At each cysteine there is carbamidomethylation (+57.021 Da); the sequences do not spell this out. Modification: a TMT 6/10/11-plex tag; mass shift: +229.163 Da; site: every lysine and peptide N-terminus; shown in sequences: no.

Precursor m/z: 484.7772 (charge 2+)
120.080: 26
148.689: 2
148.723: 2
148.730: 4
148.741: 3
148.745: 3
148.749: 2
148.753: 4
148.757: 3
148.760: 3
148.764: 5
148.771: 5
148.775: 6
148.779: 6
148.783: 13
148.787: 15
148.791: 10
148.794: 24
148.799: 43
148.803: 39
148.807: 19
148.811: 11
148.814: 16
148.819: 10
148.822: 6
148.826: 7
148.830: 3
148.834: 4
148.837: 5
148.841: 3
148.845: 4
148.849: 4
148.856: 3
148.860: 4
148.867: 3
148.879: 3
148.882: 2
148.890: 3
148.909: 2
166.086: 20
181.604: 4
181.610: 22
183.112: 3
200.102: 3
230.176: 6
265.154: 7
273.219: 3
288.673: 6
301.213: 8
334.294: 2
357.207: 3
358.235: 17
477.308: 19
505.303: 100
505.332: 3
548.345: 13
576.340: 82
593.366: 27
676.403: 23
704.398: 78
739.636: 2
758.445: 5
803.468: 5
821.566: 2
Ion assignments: 120.080 imm F, 166.086 y_1, 265.154 y_2, 273.219 a_1, 301.213 b_1, 358.235 b_2, 477.308 a_3, 505.303 b_3, 548.345 a_4, 576.340 b_4, 676.403 a_5, 704.398 b_5, 803.468 b_6
ID: AGFAQVF
Estimated confidence: high
Molecular formula: C44[13C]4H70N9[15N]O11 | Precursor mass error: +7.1 ppm | Explained intensity: 50% | Bonds covered: 6 of 6 | Protein's organism: Escherichia coli | Neutral mass: 967.540 Da | Cleavage: one end was not made by the enzyme | Residues whose order the peaks leave open: none

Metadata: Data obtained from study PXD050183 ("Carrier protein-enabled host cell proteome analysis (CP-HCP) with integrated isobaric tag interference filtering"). Source organism: Escherichia coli. Recorded for this sample: strain: DH5-alpha; material: cell lysate digest; medium: LB broth. Digest: trypsin. For these measurements the instrument was Orbitrap Fusion and fragmentation was done by HCD.